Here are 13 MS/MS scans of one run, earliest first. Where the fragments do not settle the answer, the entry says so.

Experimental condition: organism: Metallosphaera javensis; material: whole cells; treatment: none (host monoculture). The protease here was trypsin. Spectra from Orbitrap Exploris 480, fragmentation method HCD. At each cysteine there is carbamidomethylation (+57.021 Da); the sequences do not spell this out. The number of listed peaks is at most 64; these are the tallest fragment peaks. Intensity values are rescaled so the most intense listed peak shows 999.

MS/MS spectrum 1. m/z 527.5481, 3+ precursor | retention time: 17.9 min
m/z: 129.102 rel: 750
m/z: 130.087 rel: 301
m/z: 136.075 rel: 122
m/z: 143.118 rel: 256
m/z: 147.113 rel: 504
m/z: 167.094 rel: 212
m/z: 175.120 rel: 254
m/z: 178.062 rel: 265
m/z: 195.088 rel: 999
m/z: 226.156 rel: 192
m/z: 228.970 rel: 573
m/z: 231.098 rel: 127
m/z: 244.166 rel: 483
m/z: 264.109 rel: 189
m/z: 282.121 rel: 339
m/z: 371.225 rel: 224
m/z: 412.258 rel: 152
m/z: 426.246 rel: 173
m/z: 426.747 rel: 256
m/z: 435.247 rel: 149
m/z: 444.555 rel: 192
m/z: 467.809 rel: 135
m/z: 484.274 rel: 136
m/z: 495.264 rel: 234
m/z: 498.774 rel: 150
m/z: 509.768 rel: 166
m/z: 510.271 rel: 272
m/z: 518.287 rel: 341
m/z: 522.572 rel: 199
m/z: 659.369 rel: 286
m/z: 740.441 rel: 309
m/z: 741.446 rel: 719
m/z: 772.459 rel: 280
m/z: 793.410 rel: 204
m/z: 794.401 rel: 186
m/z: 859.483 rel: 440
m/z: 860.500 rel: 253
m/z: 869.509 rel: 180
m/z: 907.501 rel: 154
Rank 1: unassigned

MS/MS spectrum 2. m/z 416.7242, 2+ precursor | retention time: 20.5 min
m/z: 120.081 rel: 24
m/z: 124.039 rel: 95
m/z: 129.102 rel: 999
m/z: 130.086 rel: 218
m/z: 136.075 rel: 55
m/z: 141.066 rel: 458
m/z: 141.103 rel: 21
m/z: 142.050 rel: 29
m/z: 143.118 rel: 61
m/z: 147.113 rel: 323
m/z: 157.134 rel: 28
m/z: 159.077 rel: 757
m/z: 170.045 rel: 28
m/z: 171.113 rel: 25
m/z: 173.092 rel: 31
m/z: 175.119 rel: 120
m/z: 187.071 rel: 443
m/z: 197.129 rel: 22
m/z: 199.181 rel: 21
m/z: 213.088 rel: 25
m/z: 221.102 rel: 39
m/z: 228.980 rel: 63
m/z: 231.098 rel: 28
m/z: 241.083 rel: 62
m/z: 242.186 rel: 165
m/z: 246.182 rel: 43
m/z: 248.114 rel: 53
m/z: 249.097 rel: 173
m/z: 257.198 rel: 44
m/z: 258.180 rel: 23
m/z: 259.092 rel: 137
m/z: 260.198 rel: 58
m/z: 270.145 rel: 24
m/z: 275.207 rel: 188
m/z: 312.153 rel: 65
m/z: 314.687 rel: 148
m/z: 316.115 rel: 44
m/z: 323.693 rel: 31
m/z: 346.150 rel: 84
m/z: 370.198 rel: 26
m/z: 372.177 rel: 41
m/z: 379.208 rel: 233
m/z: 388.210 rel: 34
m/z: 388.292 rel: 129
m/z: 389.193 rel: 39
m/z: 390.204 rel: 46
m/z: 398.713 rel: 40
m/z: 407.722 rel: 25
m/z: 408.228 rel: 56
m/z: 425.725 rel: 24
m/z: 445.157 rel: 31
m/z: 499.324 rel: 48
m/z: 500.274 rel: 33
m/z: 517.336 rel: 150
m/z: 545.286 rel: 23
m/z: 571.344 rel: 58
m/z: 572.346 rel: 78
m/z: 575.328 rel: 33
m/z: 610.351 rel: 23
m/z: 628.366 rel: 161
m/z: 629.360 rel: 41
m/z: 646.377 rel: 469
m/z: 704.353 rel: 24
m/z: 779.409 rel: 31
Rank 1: GEEELKK
Chance of being right: 95%
Assignments: 147.113 y1, 275.207 y2, 388.292 y3, 517.336 y4, 646.377 y5, 323.693 y5++, 388.210 y6++, 187.071 b2, 316.115 b3, 445.157 b4, 129.102 y1-H2O, 130.086 y1-NH3, 257.198 y2-H2O, 258.180 y2-NH3, 499.324 y4-H2O, 628.366 y5-H2O, 314.687 y5-H2O++, 379.208 y6-H2O++, 159.077 a2, 407.722 prec-H2O++, 231.098 int EE-CO, 241.083 int EE-H2O, 242.186 int LK, 259.092 int EE, 372.177 int EEL, 500.274 int EELK

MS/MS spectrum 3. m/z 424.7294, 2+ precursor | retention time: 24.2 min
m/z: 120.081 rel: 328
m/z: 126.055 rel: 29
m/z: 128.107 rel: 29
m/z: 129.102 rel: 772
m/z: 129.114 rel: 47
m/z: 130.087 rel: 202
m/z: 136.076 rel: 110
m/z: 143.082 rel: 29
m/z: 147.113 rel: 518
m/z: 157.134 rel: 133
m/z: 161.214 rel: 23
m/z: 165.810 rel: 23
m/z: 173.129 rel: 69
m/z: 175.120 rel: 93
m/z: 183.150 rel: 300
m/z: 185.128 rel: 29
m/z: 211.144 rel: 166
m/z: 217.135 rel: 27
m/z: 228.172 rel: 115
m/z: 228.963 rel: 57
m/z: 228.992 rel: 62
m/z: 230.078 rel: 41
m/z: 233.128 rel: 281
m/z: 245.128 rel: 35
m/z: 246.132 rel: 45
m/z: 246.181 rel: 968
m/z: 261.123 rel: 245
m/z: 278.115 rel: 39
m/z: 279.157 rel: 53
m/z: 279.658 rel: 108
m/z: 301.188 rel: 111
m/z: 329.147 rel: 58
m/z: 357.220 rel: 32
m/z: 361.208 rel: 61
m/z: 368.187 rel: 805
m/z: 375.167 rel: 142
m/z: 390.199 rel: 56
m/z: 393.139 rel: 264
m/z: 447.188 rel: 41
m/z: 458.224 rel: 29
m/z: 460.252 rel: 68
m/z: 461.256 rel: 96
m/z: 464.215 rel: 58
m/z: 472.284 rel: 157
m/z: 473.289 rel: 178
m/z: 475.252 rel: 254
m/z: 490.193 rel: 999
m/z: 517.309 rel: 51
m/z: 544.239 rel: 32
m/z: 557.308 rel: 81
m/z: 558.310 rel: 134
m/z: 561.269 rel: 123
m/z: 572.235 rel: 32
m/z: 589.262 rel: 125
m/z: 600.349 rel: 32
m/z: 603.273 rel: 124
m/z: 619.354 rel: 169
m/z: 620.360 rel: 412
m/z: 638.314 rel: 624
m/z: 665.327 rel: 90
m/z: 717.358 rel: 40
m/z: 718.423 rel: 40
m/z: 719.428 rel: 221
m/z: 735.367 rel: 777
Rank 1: LPYNDVK
Chance of being right: 98%
Assignments: 147.113 y1, 246.181 y2, 361.208 y3, 475.252 y4, 638.314 y5, 735.367 y6, 368.187 y6++, 211.144 b2, 603.273 b5, 129.102 y1-H2O, 130.087 y1-NH3, 228.172 y2-H2O, 458.224 y4-NH3, 717.358 y6-H2O, 183.150 a2, 230.078 int ND, 233.128 int PY-CO, 261.123 int PY, 278.115 int YN, 329.147 int NDV, 375.167 int PYN, 393.139 int YND, 490.193 int PYND, 589.262 int PYNDV, 136.076 Imm-Y

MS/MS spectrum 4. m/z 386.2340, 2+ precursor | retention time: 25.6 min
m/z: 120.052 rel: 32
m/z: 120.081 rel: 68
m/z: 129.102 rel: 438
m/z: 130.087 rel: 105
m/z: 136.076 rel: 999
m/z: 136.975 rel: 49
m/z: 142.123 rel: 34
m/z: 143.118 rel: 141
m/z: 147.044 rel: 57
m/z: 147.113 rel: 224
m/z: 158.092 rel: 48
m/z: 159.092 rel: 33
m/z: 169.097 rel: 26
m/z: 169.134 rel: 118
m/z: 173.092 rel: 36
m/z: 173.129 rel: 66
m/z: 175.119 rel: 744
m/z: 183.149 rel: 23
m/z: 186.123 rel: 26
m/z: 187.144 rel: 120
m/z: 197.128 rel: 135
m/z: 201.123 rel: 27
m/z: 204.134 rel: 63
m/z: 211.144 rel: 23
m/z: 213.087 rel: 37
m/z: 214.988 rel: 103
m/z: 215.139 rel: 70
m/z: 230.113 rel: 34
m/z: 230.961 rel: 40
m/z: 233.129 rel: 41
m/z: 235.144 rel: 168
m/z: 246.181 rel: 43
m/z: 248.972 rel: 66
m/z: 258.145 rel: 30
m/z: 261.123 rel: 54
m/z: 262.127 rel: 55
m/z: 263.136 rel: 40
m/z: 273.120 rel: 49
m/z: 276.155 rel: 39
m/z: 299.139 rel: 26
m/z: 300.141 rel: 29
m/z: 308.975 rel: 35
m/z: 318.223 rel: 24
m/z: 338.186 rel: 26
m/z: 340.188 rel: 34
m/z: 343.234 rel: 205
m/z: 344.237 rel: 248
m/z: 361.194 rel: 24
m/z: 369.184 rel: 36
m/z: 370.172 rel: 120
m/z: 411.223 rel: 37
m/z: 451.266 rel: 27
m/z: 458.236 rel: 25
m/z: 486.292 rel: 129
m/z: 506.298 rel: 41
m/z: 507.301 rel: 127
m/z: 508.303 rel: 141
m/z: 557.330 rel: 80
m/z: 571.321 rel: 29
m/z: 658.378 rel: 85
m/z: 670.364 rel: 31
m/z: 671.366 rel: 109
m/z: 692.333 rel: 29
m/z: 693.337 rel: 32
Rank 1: LTAPLEK
Chance of being right: 85%
Alternatives: anything else (15%)
Assignments: 147.113 y1, 276.155 y2, 486.292 y4, 557.330 y5, 658.378 y6, 215.139 b2, 129.102 y1-H2O, 130.087 y1-NH3, 258.145 y2-H2O, 197.128 b2-H2O, 187.144 a2

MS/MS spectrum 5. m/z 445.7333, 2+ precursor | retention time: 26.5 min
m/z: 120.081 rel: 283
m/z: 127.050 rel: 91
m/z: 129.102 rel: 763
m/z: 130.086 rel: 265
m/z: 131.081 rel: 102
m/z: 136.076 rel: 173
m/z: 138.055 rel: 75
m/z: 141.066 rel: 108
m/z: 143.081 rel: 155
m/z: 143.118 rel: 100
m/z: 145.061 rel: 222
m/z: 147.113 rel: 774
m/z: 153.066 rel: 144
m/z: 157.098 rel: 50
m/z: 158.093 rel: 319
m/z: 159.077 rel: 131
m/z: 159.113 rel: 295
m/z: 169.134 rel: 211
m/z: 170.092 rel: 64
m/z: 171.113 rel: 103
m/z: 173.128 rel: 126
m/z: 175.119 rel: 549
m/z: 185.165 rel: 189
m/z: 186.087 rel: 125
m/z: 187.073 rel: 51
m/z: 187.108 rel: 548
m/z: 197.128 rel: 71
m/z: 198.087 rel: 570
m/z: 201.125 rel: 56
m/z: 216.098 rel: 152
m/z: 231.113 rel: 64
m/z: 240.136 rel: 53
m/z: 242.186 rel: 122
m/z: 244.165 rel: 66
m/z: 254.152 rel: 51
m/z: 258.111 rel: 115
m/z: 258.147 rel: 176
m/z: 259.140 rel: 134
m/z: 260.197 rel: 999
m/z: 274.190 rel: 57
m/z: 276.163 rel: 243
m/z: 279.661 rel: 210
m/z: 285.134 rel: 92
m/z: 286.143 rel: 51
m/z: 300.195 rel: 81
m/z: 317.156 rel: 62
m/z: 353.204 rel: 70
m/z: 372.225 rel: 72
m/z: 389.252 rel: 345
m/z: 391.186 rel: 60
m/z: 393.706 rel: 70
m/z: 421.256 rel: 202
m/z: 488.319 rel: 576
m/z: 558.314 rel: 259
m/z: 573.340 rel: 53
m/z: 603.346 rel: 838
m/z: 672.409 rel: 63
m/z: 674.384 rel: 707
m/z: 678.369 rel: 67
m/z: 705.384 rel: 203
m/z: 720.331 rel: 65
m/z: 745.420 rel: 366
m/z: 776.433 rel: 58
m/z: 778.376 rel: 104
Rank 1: no confident match
A peptide near this m/z would explain some peaks: GSAADVLTR (2+), giving 145.061 b2, 175.119 y1, 216.098 b3, 389.252 y3, 488.319 y4, 603.346 y5, 674.384 y6, 745.420 y7

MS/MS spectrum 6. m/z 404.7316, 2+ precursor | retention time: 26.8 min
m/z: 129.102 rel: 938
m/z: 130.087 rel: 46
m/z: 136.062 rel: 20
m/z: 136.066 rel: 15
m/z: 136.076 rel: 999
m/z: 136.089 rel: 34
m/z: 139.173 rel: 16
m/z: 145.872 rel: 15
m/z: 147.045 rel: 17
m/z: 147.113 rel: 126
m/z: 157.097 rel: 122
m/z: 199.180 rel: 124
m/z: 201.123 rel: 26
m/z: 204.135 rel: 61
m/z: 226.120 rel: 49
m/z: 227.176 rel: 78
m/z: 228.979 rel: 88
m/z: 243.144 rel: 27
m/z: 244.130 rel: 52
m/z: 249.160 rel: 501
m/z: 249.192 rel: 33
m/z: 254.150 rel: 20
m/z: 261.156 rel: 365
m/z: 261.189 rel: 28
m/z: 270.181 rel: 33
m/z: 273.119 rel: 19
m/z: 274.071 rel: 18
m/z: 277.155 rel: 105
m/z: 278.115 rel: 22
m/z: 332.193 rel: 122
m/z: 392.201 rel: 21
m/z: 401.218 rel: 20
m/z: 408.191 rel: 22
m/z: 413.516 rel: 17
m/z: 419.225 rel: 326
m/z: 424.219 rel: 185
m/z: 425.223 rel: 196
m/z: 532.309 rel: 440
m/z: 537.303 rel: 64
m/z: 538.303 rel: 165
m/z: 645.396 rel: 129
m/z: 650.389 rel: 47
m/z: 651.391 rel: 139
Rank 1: YLISAGGK
Chance of being right: 99%
Assignments: 147.113 y1, 204.135 y2, 261.156 y3, 332.193 y4, 419.225 y5, 532.309 y6, 645.396 y7, 277.155 b2, 129.102 y1-H2O, 130.087 y1-NH3, 243.144 y3-H2O, 244.130 y3-NH3, 401.218 y5-H2O, 249.160 a2, 199.180 int LI-CO, 201.123 int IS, 227.176 int LI, 273.119 int SAGG, 136.076 Imm-Y

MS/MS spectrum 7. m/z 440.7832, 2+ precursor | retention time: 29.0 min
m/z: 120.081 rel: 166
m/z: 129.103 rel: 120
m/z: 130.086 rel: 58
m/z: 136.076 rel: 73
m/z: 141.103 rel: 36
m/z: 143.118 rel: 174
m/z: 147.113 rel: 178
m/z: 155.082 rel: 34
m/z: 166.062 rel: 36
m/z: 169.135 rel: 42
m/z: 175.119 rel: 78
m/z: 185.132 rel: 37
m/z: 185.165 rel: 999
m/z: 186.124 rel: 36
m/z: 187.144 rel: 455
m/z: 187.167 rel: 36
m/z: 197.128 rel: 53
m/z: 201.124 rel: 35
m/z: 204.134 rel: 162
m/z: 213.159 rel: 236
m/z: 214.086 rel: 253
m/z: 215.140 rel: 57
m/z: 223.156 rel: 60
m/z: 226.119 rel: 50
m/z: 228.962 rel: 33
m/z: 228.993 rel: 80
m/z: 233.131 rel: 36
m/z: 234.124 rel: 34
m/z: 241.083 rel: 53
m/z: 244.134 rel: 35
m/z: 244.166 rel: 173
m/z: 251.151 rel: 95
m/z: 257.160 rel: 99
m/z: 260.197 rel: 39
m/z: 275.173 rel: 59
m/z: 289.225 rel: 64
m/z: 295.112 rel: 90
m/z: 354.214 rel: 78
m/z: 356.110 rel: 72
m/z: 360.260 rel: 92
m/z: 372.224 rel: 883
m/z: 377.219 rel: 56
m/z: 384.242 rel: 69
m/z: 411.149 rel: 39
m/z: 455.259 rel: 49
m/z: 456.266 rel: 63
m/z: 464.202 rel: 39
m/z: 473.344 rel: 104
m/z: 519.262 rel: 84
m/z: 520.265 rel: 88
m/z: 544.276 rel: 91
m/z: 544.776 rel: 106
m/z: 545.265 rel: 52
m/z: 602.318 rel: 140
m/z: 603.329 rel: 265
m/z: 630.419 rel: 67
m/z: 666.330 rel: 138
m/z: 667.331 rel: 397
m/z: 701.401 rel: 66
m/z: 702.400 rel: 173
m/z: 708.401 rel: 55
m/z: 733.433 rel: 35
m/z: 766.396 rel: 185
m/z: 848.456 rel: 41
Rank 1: unknown

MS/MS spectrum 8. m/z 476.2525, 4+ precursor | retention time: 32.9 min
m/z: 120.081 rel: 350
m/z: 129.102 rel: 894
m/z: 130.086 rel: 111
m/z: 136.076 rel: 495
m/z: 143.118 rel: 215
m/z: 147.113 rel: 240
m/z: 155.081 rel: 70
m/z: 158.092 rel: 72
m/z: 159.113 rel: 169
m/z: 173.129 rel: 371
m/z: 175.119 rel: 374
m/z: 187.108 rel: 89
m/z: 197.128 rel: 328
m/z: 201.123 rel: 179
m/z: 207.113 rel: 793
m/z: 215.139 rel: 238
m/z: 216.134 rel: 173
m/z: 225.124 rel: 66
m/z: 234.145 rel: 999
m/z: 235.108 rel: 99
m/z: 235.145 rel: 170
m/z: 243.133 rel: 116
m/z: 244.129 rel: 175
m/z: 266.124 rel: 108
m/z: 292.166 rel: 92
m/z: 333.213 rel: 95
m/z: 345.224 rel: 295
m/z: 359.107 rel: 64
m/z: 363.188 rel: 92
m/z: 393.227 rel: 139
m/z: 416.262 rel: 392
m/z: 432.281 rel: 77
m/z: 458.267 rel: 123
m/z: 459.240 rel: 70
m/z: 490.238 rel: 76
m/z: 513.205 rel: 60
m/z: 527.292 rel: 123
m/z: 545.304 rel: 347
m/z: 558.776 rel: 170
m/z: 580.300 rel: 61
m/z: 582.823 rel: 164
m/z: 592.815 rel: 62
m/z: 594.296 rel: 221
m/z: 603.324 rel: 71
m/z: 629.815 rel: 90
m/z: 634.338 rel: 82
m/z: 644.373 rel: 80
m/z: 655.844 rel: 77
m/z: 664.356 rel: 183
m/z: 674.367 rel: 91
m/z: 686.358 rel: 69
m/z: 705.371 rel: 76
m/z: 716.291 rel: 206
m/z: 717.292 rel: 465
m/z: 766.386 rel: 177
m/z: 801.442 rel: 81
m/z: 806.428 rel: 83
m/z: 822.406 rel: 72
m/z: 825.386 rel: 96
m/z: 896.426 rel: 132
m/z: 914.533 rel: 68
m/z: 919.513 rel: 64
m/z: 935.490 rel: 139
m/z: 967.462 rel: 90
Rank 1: no confident match

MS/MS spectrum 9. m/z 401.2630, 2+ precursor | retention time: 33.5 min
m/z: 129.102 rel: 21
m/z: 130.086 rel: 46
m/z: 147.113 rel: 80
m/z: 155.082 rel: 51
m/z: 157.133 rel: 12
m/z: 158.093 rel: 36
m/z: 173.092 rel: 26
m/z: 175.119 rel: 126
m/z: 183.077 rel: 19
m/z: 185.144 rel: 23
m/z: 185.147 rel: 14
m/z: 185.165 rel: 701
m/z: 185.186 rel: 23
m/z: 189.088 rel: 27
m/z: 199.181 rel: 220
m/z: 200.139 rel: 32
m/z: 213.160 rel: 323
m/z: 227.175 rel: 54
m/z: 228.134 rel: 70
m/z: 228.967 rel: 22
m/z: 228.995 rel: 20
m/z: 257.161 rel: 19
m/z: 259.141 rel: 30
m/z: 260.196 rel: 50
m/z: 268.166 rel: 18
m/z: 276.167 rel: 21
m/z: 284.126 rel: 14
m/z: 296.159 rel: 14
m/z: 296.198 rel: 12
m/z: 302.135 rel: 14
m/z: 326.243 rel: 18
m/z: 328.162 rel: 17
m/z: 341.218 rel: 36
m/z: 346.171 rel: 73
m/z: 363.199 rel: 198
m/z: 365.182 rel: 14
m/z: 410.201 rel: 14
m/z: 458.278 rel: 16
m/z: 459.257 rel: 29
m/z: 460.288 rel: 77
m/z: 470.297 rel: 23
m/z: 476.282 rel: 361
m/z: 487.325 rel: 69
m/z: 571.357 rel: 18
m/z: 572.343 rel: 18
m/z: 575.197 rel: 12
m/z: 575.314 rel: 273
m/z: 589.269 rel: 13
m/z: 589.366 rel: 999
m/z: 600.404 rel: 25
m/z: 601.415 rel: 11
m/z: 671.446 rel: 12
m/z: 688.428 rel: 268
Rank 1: IVILSTR
Chance of being right: 90%
Alternatives: LVIISTR (5%)
Assignments for the leading candidate: 175.119 y1, 276.167 y2, 363.199 y3, 476.282 y4, 589.366 y5, 688.428 y6, 213.160 b2, 326.243 b3, 158.093 y1-NH3, 259.141 y2-NH3, 346.171 y3-NH3, 459.257 y4-NH3, 571.357 y5-H2O, 572.343 y5-NH3, 185.165 a2, 189.088 int ST, 199.181 int IL-CO, 227.175 int IL

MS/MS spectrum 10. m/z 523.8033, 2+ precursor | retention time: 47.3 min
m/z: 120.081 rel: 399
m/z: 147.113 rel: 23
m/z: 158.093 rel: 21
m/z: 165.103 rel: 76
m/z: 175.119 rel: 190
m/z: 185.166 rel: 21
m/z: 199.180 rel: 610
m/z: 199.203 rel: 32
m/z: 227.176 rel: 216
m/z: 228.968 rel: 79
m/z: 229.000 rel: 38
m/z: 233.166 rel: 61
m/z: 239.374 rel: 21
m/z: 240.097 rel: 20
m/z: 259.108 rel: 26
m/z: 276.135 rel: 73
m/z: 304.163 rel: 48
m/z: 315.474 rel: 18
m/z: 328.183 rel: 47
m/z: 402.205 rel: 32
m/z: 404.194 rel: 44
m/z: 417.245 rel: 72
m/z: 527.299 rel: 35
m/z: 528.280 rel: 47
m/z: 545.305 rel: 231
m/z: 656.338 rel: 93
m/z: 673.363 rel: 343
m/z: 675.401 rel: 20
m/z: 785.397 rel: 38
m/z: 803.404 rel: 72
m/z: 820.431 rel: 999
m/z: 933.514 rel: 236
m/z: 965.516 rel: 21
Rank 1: LIFQQLER
Chance of being right: 99%
Assignments: 175.119 y1, 304.163 y2, 417.245 y3, 545.305 y4, 673.363 y5, 820.431 y6, 933.514 y7, 227.176 b2, 158.093 y1-NH3, 527.299 y4-H2O, 528.280 y4-NH3, 656.338 y5-NH3, 328.183 y5-H2O++, 803.404 y6-NH3, 402.205 y6-NH3++, 199.180 a2, 276.135 int FQ, 404.194 int FQQ, 120.081 Imm-F

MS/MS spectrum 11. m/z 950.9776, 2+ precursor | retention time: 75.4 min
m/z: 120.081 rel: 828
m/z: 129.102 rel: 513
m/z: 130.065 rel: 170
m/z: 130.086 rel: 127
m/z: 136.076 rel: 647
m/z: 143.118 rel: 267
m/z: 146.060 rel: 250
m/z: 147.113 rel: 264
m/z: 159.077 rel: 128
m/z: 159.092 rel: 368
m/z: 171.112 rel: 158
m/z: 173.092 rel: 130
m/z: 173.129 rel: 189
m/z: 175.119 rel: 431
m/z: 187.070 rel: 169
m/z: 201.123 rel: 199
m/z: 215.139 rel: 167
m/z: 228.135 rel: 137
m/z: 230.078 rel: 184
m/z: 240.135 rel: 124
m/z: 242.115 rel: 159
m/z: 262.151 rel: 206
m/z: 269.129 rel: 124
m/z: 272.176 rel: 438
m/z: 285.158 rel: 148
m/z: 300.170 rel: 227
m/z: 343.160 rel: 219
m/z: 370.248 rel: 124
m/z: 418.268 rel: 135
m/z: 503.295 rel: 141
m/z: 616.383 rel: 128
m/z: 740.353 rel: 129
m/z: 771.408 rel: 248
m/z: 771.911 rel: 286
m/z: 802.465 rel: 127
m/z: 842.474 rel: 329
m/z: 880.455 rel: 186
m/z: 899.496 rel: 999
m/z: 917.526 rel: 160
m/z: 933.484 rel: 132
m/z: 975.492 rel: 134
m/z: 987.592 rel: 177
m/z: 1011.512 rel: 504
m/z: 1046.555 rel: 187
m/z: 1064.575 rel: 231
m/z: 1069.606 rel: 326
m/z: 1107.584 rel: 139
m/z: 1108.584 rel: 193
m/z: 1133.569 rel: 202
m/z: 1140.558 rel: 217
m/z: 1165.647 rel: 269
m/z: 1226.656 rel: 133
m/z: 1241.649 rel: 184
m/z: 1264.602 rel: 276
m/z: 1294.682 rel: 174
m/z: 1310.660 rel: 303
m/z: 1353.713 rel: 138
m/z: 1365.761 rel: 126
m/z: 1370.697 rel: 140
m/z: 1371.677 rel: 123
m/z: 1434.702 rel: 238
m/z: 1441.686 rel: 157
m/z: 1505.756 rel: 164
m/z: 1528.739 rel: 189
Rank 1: GEDSFSITFTGLDIVATK
Chance of being right: 45%
Alternatives: TASISMGLEPFMYIGGAR (15%); anything else (40%)
Assignments for the leading candidate: 147.113 y1, 418.268 y4, 917.526 y9, 1165.647 y11, 1365.761 y13, 187.070 b2, 129.102 y1-H2O, 130.086 y1-NH3, 159.077 a2, 120.081 Imm-F

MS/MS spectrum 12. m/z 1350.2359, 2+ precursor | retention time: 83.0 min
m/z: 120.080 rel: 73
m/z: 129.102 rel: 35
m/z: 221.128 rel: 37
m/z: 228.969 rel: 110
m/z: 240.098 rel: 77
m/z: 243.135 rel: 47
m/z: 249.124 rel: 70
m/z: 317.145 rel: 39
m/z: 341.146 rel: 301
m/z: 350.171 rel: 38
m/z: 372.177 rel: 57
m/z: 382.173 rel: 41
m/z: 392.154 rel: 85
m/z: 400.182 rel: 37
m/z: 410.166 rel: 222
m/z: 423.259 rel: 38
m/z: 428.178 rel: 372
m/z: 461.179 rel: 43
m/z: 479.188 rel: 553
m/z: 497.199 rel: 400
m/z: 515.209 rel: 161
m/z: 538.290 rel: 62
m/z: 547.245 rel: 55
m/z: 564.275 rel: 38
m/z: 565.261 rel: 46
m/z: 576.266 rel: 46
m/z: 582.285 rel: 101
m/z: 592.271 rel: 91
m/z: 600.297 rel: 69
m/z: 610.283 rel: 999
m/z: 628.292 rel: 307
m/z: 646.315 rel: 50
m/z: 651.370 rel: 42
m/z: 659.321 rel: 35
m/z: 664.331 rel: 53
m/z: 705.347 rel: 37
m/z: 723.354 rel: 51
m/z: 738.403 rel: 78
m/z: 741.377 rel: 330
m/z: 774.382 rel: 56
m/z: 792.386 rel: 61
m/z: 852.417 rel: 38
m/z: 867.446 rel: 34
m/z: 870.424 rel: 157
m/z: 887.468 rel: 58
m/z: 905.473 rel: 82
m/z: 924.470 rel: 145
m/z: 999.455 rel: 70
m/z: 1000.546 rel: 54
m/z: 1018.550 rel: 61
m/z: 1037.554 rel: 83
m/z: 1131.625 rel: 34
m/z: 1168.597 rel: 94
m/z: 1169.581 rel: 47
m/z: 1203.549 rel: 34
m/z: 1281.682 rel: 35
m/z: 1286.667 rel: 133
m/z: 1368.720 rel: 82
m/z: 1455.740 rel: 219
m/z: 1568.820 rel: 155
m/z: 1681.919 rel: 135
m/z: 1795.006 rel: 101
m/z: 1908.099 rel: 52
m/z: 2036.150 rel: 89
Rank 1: no peptide assigned

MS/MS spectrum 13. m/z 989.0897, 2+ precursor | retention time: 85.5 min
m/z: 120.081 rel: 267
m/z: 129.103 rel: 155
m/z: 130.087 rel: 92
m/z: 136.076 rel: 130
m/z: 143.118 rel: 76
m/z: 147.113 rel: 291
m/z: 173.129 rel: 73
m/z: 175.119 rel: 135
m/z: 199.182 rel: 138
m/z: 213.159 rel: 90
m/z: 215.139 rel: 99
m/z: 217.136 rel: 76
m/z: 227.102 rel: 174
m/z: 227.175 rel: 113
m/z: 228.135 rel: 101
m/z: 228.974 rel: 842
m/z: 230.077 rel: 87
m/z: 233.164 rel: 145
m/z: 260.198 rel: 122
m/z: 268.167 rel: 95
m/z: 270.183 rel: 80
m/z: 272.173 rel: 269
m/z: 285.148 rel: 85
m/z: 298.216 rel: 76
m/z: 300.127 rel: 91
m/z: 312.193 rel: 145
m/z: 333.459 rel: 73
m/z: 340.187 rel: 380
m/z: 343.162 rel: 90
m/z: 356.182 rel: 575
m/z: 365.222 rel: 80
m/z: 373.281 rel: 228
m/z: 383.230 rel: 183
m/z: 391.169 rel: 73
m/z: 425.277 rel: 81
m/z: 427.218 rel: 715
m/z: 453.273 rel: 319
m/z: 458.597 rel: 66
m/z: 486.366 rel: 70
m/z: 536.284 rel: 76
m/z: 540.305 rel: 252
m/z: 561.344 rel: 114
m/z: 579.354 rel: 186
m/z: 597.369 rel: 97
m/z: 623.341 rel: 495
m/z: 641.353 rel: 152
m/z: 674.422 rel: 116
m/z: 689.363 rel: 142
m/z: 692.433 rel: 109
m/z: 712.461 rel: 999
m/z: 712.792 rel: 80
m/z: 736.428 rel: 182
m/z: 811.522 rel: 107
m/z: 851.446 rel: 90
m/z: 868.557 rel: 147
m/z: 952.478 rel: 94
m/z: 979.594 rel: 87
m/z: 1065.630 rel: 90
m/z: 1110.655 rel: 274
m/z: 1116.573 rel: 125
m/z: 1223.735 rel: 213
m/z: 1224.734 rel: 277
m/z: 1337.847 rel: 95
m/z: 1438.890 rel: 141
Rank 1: no reliable match